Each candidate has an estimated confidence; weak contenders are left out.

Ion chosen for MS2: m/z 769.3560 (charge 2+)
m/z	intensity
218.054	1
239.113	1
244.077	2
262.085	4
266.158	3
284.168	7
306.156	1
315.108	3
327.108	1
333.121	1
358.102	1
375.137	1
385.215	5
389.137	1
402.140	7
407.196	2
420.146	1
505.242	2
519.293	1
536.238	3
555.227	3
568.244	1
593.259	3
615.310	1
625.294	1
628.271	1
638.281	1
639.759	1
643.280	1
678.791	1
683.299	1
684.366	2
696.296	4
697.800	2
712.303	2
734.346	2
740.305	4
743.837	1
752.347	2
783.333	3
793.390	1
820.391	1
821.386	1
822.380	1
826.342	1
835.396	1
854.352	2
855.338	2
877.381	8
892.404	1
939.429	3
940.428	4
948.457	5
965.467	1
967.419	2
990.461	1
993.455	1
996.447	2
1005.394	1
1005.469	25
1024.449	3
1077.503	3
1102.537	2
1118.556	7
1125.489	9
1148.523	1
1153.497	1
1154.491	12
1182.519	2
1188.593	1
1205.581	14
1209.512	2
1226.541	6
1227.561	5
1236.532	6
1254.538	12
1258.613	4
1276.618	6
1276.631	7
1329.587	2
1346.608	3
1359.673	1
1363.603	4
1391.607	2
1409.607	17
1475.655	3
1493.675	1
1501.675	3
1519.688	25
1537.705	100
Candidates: no confident match

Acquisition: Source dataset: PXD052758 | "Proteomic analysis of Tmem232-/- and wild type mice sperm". Sample: Mus musculus. The digesting enzyme was trypsin. Measured on timsTOF Pro. Fragments with a clear isotope pattern were recalculated as singly charged ions.